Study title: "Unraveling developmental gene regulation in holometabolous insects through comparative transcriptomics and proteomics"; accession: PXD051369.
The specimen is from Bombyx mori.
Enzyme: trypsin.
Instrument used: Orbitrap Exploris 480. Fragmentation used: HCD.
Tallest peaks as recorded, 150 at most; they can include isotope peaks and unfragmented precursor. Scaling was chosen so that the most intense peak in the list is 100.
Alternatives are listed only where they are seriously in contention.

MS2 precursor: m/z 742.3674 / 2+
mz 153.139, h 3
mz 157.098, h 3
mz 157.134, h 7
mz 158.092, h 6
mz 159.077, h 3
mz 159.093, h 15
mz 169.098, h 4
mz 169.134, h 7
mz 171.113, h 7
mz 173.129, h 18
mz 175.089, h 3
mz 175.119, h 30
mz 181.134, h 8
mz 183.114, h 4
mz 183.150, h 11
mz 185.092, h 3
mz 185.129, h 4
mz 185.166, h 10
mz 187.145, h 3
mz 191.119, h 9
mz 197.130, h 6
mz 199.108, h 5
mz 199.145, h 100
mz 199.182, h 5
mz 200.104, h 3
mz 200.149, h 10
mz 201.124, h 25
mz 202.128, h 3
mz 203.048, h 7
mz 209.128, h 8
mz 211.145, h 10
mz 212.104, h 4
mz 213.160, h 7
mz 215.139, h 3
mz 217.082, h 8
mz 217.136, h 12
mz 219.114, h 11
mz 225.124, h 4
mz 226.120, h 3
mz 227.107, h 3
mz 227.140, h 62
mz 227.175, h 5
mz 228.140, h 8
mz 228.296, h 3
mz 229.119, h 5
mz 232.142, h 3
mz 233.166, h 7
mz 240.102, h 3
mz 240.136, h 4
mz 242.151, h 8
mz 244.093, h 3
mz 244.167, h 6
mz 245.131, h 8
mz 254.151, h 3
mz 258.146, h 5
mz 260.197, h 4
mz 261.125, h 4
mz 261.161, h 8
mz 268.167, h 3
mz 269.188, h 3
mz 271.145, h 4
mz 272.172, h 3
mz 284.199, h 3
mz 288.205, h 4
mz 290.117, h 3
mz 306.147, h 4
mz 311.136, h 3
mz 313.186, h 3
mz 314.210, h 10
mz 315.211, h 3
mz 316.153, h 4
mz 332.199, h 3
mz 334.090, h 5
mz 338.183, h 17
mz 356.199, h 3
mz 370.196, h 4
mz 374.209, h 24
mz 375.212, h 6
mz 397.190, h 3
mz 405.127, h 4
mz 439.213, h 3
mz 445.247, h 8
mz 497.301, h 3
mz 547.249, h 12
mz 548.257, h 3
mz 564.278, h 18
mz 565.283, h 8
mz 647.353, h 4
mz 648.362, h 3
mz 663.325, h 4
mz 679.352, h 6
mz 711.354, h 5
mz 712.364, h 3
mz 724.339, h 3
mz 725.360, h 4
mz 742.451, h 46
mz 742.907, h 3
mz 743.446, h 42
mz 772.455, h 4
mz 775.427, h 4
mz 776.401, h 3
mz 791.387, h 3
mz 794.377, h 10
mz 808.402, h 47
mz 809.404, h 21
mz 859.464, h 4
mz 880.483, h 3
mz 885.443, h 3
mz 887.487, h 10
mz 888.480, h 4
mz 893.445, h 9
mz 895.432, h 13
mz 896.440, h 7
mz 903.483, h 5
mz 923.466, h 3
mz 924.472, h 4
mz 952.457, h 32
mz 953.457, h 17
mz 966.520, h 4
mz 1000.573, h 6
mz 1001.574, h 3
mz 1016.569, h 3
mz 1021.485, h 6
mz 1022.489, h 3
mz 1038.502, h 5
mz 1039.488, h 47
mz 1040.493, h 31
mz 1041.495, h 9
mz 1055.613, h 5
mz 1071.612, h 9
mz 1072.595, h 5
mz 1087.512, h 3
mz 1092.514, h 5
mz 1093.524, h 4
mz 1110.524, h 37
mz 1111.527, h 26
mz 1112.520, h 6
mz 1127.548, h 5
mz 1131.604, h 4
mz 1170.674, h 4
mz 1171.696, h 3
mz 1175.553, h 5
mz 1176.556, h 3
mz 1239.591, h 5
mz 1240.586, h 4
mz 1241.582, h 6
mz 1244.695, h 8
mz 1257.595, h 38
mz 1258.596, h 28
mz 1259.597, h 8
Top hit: [+42.0106]-AIFASGSPFPEYR
Certainty: 85%
Modifications: acetylation on the N-terminus
Chemical formula: C70H98N16O20
Mass error: +4.0 ppm
Matched intensity: 57%
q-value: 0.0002
Organism: Bombyx mori
Stretches of unproven order: A1-I2, P10-E11
Annotated peaks: int(SP-CO) at 157.098 | y1-NH3 at 158.092 | int(AS) at 159.077 | y1 at 175.119 | int(SP) at 185.092 | int(FA-CO) at 191.119 | a2 at 199.145 | a2 13C at 200.149 | b2-H2O at 209.128 | int(PF-CO) at 217.136 | int(FA) at 219.114 | b2 at 227.140 | int(IF-CO) at 233.166 | int(PF) at 245.131 | int(IF) at 261.161 | int(FAS) at 306.147 | int(IFA) at 332.199 | y2 at 338.183 | b3-H2O at 356.199 | b3 at 374.209 | b3 13C at 375.212 | y7-H2O++ at 439.213 | b4 at 445.247 | y4-NH3 at 547.249 | y4-NH3 13C at 548.257 | y4 at 564.278 | y4 13C at 565.283 | y5 at 711.354 | y5 13C at 712.364 | y6 at 808.402 | y6 13C at 809.404 | y7 at 895.432 | y7 13C at 896.440 | y8 at 952.457 | y8 13C at 953.457 | y9-H2O at 1021.485 | y9-H2O 13C at 1022.489 | y9 at 1039.488 | y9 13C at 1040.493 | y9 13C2 at 1041.495 | y10-H2O at 1092.514 | y10-H2O 13C at 1093.524 | y10 at 1110.524 | y10 13C at 1111.527 | y11-H2O at 1239.591 | y11-H2O 13C at 1240.586 | y11-H2O 13C2 at 1241.582 | y11 at 1257.595 | y11 13C at 1258.596 | y11 13C2 at 1259.597